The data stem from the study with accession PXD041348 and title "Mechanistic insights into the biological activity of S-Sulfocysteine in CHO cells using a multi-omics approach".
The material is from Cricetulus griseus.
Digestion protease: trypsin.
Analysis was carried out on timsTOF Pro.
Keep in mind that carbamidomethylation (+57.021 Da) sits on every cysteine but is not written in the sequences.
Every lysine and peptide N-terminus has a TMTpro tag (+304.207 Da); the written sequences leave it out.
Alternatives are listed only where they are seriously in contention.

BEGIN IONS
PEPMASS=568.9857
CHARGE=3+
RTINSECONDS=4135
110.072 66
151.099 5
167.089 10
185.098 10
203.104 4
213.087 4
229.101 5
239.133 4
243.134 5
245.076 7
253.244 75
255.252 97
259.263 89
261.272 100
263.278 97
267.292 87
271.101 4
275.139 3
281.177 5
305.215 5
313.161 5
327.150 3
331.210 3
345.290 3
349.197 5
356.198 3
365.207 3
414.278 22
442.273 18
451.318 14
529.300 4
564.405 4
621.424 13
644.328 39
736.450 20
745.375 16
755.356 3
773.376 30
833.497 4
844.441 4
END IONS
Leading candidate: HSDEVPDGIK [99%]
Modifications: only the fixed ones
Formula: C62[13C]14H123N15[15N]4O24
Precursor mass error: +0.8 ppm
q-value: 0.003
Protein's organism: Cricetulus griseus
Precursor neutral mass: 1703.935 Da
Order not shown by the fragments: none
Matched peaks: immonium H 110.072 | whole tag 305.215 | a1 414.278 | b1 442.273 | y1 451.318 | b2 529.300 | y2 564.405 | y3 621.424 | b3 644.328 | y4 736.450 | a4 745.375 | b4-H2O 755.356 | b4 773.376 | y5 833.497